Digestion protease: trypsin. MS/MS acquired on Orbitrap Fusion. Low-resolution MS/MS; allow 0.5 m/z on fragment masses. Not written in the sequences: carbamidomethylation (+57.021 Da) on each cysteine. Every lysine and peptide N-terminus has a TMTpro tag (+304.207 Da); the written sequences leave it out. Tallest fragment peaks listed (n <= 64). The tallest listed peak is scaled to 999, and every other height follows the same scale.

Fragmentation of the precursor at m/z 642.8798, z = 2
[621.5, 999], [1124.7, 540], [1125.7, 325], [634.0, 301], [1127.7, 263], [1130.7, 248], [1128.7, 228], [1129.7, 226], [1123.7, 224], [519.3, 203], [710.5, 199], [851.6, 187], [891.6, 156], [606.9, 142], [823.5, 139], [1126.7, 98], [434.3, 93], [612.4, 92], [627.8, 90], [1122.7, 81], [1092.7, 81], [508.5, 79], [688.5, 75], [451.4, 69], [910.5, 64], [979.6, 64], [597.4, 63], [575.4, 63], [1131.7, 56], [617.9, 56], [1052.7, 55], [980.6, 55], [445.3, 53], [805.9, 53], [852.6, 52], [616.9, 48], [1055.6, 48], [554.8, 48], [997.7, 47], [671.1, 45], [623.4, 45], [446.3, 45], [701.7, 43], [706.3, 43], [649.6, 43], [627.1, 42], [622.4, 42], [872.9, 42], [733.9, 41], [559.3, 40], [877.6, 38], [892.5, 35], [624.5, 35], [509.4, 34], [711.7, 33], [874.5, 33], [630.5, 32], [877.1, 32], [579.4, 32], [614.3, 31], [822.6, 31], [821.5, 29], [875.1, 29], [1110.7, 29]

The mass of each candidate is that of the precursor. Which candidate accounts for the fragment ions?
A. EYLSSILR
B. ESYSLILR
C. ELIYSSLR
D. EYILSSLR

D: EYILSSLR. The number of matched b and y ions is 8 for A, 4 for B, 6 for C and 10 for D.

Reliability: 0.99
Fragment matches:
m/z 434.3: b1
m/z 445.3: y4-NH3
m/z 575.4: y5
m/z 579.4: b2-H2O
m/z 597.4: b2
m/z 634.0: precursor-H2O(2+)
m/z 688.5: y6
m/z 710.5: b3
m/z 711.7: b3 isotope
m/z 823.5: b4
m/z 851.6: y7
m/z 852.6: y7 isotope
m/z 910.5: b5
m/z 979.6: b6-H2O
m/z 997.7: b6
m/z 1092.7: b7-H2O
m/z 1110.7: b7